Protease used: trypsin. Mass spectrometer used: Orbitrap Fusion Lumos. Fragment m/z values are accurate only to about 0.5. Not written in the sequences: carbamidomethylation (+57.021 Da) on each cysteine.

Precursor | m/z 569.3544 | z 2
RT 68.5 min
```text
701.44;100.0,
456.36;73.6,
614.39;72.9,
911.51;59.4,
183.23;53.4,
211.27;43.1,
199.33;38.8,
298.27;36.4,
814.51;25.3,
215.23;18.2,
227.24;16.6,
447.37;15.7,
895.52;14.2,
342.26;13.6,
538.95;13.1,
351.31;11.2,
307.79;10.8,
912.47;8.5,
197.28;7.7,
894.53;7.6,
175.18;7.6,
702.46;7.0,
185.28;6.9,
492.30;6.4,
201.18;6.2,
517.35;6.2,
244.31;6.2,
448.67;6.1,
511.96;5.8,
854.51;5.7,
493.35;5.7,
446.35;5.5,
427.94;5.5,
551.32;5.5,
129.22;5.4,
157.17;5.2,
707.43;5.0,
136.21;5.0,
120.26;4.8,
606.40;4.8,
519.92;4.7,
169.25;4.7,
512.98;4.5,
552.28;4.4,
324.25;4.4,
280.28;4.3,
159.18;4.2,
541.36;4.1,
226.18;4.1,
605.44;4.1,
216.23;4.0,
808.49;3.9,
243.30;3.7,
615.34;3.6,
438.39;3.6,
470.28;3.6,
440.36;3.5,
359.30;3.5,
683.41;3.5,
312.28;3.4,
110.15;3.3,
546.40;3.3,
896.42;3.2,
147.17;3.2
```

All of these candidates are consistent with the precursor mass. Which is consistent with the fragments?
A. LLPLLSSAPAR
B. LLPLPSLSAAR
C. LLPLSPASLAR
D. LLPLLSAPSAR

C, namely LLPLSPASLAR. Ion matches (b and y): 9 for A, 10 for B, 14 for C and 9 for D.

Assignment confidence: very strong
Marked peaks: {"157.17": "y1-H2O", "175.18": "y1", "199.33": "a2", "227.24": "b2", "307.79": "y6(2+)", "324.25": "b3", "342.26": "y3-NH3 or y7-H2O(2+)", "351.31": "y7(2+)", "359.30": "y3", "446.35": "y4", "447.37": "y9-H2O(2+)", "456.36": "y9(2+)", "517.35": "y5", "614.39": "y6", "615.34": "y6 iso1", "683.41": "y7-H2O", "701.44": "y7", "702.46": "y7 iso1", "814.51": "y8", "894.53": "y9-NH3", "911.51": "y9", "912.47": "y9 iso1"}